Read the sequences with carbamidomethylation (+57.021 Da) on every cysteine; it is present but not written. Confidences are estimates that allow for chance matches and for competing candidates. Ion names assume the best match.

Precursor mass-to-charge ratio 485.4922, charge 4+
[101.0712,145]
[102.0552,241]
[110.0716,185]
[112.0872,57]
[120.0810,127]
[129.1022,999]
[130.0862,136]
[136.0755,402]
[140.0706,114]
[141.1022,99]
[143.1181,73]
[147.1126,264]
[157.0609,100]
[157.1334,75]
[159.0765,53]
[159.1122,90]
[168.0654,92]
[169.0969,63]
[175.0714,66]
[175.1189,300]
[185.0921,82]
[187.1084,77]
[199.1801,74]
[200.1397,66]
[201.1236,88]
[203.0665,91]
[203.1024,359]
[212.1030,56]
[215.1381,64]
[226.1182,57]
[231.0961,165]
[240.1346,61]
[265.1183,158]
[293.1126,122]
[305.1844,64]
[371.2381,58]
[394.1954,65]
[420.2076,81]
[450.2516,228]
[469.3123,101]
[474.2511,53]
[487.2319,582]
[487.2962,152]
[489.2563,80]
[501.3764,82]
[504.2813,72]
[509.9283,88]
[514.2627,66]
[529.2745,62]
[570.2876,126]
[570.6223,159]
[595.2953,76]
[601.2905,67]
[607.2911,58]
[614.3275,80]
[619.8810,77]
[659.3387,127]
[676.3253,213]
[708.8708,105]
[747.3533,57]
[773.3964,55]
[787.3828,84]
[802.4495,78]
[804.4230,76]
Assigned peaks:
175.1189 → y1 +R
504.2813 → y4 +EVT
676.3253 → y6 +GD
804.4230 → y7 +K
595.2953 → y11 2+
659.3387 → y12 2+ +K
708.8708 → y13 2+ +V
773.3964 → y14 2+ +E
570.2876 → y15 3+ +Y
231.0961 → b2 +TE
601.2905 → y5-H2O
787.3828 → y7-NH3
394.1954 → y7-NH3 2+
529.2745 → y10-NH3 2+
203.1024 → a2
101.0712 → imm(Q)
102.0552 → imm(E)
112.0872 → imm(R-NH3)
136.0755 → imm(Y)
570.6223 → y15 3+ 13C
Sequences that fit:
  TEYEVKDQAAKGDEVTR (prob. 0.99)
Monoisotopic mass: 1937.9330 Da
Error: +3.4 ppm
Backbone bonds with an ion: 9 of 16
Protein's organism: Homo sapiens
Precursor neutral mass: 1937.940 Da
Order not fixed by the main ion series: T1-E2, D7-A10, G12-D13, E14-T16

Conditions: organism=Homo sapiens. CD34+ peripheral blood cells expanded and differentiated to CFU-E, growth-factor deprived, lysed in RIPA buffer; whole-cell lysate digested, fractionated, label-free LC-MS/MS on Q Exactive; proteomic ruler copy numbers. Enzyme used for proteolysis: trypsin. The fragments were produced by HCD.